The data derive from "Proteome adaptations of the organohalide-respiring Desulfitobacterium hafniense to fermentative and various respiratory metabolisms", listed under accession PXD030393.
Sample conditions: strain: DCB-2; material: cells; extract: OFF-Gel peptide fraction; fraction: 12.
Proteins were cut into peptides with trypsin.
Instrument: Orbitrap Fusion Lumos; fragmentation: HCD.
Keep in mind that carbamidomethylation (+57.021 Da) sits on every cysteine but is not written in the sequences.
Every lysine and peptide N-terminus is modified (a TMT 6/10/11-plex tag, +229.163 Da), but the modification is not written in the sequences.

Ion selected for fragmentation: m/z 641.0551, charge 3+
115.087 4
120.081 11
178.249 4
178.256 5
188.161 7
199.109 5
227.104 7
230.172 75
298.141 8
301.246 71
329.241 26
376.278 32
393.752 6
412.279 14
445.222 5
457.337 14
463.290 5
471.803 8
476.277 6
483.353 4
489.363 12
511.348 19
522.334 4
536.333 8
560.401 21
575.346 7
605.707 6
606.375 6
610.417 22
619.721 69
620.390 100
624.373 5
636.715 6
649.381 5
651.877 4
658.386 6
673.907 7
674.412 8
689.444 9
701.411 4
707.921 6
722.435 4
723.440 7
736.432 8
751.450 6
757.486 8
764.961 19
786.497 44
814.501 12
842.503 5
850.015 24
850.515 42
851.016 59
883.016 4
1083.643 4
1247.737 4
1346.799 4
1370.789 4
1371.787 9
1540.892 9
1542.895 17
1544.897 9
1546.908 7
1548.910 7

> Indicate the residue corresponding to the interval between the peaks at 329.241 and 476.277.
The residue matching the gap of 147.036 is methionine (M) with oxidation, residue mass 147.035.

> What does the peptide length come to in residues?
The peptide is 13 residues long.

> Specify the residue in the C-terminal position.
Lysine, written K.

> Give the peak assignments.
y_1	376.278
y_2	489.363
y_3	560.401
y_4	689.444
y_5	786.497
y_5^2	393.752
y_6^2	471.803
y_9	1247.737
y_9^2	624.373
y_10	1346.799
y_10^2	673.907
y_11^2	723.440
b_1	329.241
b_2	476.277
b_3	575.346
b_4	674.412
y_6-NH3^2	463.290
y_8-NH3	1083.643
b_2-CH4SO	412.279
b_3-CH4SO	511.348
b_4-CH4SO	610.417
b_5-CH4SO	757.486
a_1	301.246
precursor-CH4SO^3	619.721
PEA internal	298.141
F immonium	120.081
cleaved tag	230.172

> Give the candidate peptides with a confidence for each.
1. VM[+15.9949]VVFGTRPEAIK - 99%

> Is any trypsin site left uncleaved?
The peptide contains none.

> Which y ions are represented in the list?
y1, y2, y3, y4, y5, y6, y9, y10 and y11.

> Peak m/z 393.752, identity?
That peak, m/z 393.752, is y_5^2: the last 5 residues (PEAIK), charge 2+.

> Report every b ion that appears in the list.
b1, b2, b3 and b4.